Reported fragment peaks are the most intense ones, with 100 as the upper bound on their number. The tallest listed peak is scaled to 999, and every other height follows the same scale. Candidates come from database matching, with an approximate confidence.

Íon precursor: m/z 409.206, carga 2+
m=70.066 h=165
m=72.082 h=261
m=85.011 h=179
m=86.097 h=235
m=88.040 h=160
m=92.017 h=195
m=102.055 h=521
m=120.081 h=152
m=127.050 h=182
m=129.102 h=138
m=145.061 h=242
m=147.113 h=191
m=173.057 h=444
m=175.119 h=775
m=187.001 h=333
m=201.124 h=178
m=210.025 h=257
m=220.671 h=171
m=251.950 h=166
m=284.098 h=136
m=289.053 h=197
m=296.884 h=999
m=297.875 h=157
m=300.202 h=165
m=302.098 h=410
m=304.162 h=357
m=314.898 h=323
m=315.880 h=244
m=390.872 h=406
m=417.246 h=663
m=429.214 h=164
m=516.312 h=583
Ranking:
* DGEVIER | confident, 99%
Modifications: none
Theoretical neutral mass: 816.3977 Da
Intensity explained: 48%
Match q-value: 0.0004
Taxon: Streptococcus pneumoniae
Fragment ions: immonium V = 72.082 | immonium L/I = 86.097 | a1 = 88.040 | immonium E = 102.055 | a2 = 145.061 | b2 = 173.057 | y1 = 175.119 | b3 = 302.098 | y2 = 304.162 | y3 = 417.246 | y4 = 516.312

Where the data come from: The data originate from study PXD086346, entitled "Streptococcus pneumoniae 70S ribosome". The sample material stems from Streptococcus pneumoniae TIGR4. The study checks for ribosomal protein bL27 and its N-terminal processing in purified 70S ribosomes of Streptococcus pneumoniae. Ribosomes from wild-type TIGR4 are compared with those from a TIGR4 mutant lacking the Prp protease, one run each. Sample details: strain: TIGR4; material: purified 70S ribosome; genotype: wild type; extract: in-gel trypsin digest, three gel slices. Proteins were digested with trypsin. Spectra were acquired on Q Exactive HF.